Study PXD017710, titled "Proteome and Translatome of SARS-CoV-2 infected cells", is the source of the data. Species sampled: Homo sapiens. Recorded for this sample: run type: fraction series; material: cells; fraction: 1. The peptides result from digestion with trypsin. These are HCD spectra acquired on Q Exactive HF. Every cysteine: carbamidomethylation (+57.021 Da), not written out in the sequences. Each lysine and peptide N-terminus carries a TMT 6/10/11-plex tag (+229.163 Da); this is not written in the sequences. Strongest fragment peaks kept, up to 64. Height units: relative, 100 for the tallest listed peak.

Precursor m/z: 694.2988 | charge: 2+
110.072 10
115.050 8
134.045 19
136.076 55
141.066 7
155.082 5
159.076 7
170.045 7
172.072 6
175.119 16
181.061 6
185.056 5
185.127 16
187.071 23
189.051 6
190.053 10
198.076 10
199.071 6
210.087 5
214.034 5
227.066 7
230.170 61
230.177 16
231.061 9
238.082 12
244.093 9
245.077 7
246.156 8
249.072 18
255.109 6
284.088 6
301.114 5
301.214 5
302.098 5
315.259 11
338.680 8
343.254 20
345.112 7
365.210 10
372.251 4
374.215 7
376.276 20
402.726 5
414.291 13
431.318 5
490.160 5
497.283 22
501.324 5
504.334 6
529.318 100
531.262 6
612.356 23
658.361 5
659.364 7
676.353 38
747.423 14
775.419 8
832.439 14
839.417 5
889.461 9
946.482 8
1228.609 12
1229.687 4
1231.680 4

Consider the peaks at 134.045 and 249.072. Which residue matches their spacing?
Between the peaks lies a gap of 115.027, matching aspartate (D), for which the residue mass is 115.027.

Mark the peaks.
134.045: y1+, 136.076: Y immonium, 172.072: internal GGG, 230.170: tag ion, 231.061: y2-H2O+, 244.093: internal GGE, 249.072: y2+, 284.088: internal GED-H2O, 301.114: internal GGGE, 302.098: internal GED, 315.259: a1+, 343.254: b1+, 414.291: b2+, 501.324: a3+, 529.318: b3+, 612.356: b4-CH4SO+, 676.353: b4+, 775.419: b5-CH4SO+, 832.439: b6-CH4SO+, 839.417: b5+, 889.461: b7-CH4SO+, 946.482: b8-CH4SO+

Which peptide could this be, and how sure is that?
1. LADM[Oxidation]YGGGEDD (0.99)

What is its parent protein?
Cadherin-1 (CDH1, P12830), residues 872 to 882; the same sequence is also encoded elsewhere (other genes: 1).

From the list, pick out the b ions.
b1, b2, b3, b4 and b5.

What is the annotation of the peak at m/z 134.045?
The signal at m/z 134.045 corresponds to y1+, namely the last residue (D), charge 1+.

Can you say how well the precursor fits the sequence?
The mass error is +1.3 ppm, as the calculated m/z is 694.2979.